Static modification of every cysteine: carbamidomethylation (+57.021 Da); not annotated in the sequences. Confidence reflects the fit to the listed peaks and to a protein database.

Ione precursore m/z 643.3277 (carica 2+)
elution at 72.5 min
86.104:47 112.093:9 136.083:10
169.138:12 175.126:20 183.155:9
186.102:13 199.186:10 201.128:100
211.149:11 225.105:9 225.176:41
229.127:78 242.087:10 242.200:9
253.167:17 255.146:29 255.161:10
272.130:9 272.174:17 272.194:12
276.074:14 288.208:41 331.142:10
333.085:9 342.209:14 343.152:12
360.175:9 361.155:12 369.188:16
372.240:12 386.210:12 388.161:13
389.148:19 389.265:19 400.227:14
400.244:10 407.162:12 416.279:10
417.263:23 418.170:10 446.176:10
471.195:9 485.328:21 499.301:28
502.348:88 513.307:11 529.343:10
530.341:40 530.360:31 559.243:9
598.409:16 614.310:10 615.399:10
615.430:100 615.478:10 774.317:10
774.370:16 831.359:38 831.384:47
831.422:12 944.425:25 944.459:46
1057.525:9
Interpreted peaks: 175.126: y1, 201.128: a2, 229.127: b2, 255.146: y2-NH3, 272.174: y2, 331.142: int(LGC), 333.085: int(GCD), 342.209: b3, 369.188: y3-NH3, 386.210: y3, 389.148: int(CDL), 446.176: int(LGCD), 499.301: y4, 614.310: y5, 774.370: y6, 831.384: y7, 944.459: y8, 1057.525: y9
Peptide candidates:
  DLILGCDLNPR [0.99]
Modified residues: only the fixed ones | Monoisotopic mass: 1284.6496 Da | Mass error: -6.8 ppm | Explained intensity: 36% | Bonds covered: 9 of 10 | Order taken from the database: D1-L2

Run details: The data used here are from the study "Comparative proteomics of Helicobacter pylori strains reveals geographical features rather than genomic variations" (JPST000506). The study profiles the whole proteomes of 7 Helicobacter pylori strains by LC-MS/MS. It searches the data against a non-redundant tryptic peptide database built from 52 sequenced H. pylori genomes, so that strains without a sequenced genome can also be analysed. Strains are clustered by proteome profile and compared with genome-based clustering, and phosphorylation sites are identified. Sample details: organism: Helicobacter pylori. Digestion protease: trypsin.